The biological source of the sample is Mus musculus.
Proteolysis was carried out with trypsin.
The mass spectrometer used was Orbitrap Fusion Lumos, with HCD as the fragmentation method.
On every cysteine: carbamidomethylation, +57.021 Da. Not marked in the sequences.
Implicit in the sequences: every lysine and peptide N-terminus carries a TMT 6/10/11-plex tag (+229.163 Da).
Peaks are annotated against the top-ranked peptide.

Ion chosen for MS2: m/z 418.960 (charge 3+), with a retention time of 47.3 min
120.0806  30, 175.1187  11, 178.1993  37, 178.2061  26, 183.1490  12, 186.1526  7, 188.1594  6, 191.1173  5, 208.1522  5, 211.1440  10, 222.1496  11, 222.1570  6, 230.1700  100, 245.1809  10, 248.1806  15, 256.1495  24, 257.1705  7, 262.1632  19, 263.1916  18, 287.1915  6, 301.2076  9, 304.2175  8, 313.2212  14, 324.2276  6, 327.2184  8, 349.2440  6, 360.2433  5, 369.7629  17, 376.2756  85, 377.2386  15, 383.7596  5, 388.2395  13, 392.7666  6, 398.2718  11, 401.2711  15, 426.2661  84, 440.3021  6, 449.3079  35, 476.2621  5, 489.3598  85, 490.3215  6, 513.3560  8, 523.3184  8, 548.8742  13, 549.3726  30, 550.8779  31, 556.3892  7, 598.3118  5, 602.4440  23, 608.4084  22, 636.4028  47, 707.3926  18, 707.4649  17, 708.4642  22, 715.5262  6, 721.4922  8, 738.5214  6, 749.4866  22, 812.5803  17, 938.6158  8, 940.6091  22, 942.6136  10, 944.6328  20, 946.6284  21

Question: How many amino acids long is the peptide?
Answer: Residue count: 7.

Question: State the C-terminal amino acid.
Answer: That is lysine (K).

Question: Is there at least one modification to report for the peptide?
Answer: No, none to report.

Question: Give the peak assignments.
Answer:
| m/z | ion |
|---|---|
| 376.2756 | y1 |
| 489.3598 | y2 |
| 245.1809 | y2^2+ |
| 602.4440 | y3 |
| 715.5262 | y4 |
| 812.5803 | y5 |
| 287.1915 | b1 |
| 222.1496 | b2^2+ |
| 327.2184 | b4^2+ |
| 383.7596 | b5^2+ |
| 440.3021 | b6^2+ |
| 426.2661 | b2-NH3 |
| 523.3184 | b3-NH3 |
| 262.1632 | b3-NH3^2+ |
| 636.4028 | b4-NH3 |
| 749.4866 | b5-NH3 |
| 324.2276 | internal PLL |
| 230.1700 | cleaved tag |

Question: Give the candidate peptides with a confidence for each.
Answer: GRPLLLK
Confidence: 99%

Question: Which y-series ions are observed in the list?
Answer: y1, y2, y3, y4 and y5.

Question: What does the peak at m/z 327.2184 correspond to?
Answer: The ion at m/z 327.2184 is b4^2+, corresponding to the first 4 residues (GRPL), charge 2+.

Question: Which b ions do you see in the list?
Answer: b1, b2, b4, b5 and b6.